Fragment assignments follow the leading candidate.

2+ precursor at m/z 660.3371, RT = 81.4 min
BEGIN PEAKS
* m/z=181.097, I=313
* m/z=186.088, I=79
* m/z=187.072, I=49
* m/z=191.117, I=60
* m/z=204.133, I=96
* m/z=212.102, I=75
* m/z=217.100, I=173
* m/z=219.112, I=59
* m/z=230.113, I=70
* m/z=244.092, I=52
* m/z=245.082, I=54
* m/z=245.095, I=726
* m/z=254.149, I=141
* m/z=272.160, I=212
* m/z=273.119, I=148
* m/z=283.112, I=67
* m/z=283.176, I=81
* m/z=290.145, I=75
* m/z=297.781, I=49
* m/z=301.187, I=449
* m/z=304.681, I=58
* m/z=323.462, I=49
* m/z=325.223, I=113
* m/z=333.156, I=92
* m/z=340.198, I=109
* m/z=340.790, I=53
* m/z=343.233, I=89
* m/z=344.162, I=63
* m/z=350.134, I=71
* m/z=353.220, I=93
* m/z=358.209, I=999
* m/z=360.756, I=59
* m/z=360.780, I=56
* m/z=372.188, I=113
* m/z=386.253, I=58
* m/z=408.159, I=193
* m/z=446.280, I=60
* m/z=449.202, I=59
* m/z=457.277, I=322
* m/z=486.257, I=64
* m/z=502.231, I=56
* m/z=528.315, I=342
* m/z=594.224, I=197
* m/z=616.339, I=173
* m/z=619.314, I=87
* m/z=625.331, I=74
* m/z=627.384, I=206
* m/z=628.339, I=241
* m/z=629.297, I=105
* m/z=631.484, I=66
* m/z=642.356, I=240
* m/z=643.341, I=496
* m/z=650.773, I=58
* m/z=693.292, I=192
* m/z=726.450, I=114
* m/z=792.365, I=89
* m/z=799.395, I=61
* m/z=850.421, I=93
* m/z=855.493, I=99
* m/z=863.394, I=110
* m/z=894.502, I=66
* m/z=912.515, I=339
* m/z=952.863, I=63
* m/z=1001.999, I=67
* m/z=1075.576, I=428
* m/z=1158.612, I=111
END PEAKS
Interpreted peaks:
204.133	y2 +GK
301.187	y3 +P
358.209	y4 +G
457.277	y5 +V
528.315	y6 +A
627.384	y7 +V
726.450	y8 +V
855.493	y9 +E
912.515	y10 +G
1075.576	y11 +Y
245.095	b2 +PM(ox)
408.159	b3 +Y
594.224	b5 +GE
693.292	b6 +V
792.365	b7 +V
863.394	b8 +A
283.176	y3-H2O
340.198	y4-H2O
894.502	y10-H2O
1158.612	y12-CH4SO
181.097	b2-CH4SO
344.162	b3-CH4SO
629.297	b6-CH4SO
799.395	b8-CH4SO
217.100	a2
628.339	precursor-CH4SO++
187.072	int GE
212.102	int GPG
254.149	int VGP
350.134	int YGE
449.202	int YGEV
Putative peptide: PM(ox)YGEVVAVGPGK
Match confidence: 98%
Modified residues: oxidation on M2
Elemental formula: C59H94N14O18S
Monoisotopic mass: 1318.6591 Da
Backbone bonds with an ion: 10 of 12
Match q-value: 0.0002
Protein's organism: Chlorobaculum tepidum
Residues whose order the peaks leave open: P1-M2, G12-K13

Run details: The sample originates from Chlorobaculum tepidum TLS. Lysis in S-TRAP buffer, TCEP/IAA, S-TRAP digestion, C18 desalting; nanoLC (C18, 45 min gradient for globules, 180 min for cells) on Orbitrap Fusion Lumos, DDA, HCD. Recorded for this sample: material: whole cell lysate; time: 40 hours post incubation. Peptides were generated by digestion with trypsin. Ion dissociation was performed by HCD.